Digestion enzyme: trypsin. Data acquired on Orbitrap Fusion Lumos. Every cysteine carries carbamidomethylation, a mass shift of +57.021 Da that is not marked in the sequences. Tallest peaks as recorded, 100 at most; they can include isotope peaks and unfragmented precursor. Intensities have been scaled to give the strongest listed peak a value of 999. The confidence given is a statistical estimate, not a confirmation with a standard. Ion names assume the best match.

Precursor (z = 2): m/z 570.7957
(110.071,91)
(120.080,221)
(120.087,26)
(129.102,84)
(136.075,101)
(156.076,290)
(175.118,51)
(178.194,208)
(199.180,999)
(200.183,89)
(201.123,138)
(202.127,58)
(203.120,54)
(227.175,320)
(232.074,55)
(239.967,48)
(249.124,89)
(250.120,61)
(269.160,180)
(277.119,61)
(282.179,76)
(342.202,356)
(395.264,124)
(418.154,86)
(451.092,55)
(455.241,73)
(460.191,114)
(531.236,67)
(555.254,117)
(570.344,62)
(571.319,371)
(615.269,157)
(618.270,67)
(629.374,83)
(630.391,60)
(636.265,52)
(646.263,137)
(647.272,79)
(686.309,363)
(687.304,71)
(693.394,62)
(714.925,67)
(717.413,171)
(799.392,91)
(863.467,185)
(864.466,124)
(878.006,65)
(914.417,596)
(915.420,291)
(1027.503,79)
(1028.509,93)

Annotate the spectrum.
156.076 [y1 +H], 269.160 [y2 +I], 455.241 [y3 +W], 615.269 [y4 +C], 686.309 [y5 +A], 799.392 [y6 +I], 914.417 [y7 +D], 1027.503 [y8 +L], 227.175 [b2 +LL], 342.202 [b3 +D], 199.180 [a2], 232.074 [internal-AC], 418.154 [internal-ACW], 531.236 [internal-IACW], 110.071 [immonium H], 200.183 [a2 isotope], 915.420 [y7 isotope], 1028.509 [y8 isotope]

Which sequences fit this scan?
{"LLDIACWIH": "near certain, 99%"}